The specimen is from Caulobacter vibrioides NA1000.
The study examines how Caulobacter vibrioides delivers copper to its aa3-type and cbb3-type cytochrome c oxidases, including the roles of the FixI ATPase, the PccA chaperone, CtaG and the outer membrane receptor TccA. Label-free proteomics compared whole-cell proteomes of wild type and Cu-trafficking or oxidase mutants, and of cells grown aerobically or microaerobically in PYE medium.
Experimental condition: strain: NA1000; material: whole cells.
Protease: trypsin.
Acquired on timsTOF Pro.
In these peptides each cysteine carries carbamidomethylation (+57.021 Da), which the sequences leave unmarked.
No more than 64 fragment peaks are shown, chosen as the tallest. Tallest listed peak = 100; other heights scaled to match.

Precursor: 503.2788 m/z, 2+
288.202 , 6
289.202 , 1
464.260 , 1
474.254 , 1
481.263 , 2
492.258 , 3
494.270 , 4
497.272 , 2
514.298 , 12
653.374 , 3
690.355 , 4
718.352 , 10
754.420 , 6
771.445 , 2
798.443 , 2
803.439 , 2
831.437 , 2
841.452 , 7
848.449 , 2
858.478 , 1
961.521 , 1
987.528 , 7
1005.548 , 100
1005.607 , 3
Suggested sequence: FSTRPELR [0.99]
Monoisotopic mass: 1004.5403 Da
Backbone bonds with an ion: 5 of 7
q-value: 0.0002
Order not shown by the fragments: T3-R4, P5-E6
Fragment assignments:
- precursor, 1005.548
- y4, 514.298
- b6, 718.352
- y7-NH3, 841.452
- y2, 288.202
- y6-NH3, 754.420
- precursor-H2O 2+, 494.270
- a6, 690.355
- y5-NH3, 653.374
- b4, 492.258
- y6, 771.445
- a7, 803.439
- y4-NH3, 497.272
- b7, 831.437
- y7, 858.478
- a4, 464.260